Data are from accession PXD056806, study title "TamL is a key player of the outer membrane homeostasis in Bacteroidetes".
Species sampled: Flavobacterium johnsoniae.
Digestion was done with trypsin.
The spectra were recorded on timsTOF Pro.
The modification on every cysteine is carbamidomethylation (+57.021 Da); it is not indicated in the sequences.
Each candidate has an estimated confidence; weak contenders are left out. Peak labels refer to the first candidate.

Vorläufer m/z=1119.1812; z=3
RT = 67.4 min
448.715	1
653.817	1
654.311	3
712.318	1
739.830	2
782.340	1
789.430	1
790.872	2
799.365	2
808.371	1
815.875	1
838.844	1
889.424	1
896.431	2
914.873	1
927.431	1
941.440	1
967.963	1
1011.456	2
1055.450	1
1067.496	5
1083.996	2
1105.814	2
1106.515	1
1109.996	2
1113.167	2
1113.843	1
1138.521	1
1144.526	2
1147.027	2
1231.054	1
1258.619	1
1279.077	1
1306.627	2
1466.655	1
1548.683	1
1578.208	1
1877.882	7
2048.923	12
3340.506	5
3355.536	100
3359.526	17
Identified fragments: y7 at 799.365; y8 +P at 896.431; y8++ at 448.715; y10 +GN at 1067.496; y11 +A at 1138.521; y13 +PA at 1306.627; y13++ at 653.817; y15++ +GD at 739.830; y18++ +Q[Deamidated]FV at 927.431; y21++ +DYS at 1109.996; b15 at 1877.882; b16++ +G at 967.963; b23++ at 1279.077; b26++ +NNF at 1466.655; y7-NH3 at 782.340; precursor-H2O+++ at 1113.167; precursor at 3355.536
Leading candidate: LNYVNQNYKDYSQ[Deamidated]FVGDPAAGNPNNFYGGK (prob. 40%); LNYVNQNYKDYSQFVGDPAAGNPNNFYGGK with an M+1 precursor (prob. 5%)
Neutral mass: 3354.522 Da